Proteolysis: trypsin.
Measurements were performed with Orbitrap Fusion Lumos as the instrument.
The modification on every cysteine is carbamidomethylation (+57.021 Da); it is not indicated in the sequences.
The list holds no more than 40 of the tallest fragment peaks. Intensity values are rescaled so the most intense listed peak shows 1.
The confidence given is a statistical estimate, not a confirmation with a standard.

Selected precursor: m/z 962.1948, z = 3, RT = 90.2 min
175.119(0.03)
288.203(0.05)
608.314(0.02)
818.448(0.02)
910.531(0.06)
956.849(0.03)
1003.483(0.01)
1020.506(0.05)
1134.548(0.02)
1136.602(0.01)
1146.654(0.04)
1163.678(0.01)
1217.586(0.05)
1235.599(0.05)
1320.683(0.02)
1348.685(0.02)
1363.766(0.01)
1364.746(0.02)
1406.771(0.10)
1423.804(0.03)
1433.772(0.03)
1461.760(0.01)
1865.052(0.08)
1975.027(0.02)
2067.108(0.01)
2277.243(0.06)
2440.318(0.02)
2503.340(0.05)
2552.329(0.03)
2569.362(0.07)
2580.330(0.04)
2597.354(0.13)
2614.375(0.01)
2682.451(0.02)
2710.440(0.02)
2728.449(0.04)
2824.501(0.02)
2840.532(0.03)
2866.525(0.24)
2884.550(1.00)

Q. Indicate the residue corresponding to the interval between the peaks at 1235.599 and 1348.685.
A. The spacing comes out at 113.086. That corresponds to leucine or isoleucine (L/I), residue mass 113.084.

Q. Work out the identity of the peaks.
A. [(2884.550, "prec"), (2597.354, "b23"), (1406.771, "y12-17"), (1865.052, "y16"), (2569.362, "a23"), (910.531, "y8"), (2277.243, "y20"), (288.203, "y2"), (1020.506, "b9"), (1235.599, "b11"), (2503.340, "y22"), (1217.586, "b11-18"), (1146.654, "y10-17"), (2580.330, "b23-17"), (2728.449, "y24"), (1423.804, "y12"), (1433.772, "a13"), (175.119, "y1"), (1364.746, "y24^2+"), (1975.027, "b17"), (608.314, "b5"), (2682.451, "a24"), (818.448, "b7"), (1134.548, "b10"), (1320.683, "a12"), (2710.440, "b24"), (1348.685, "b12"), (1003.483, "b9-17"), (1461.760, "b13"), (2614.375, "y23-17"), (1163.678, "y10"), (2067.108, "y18")]

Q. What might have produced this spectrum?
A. RPQPEPISDNTLIPYPRPPLSVELR (0.99)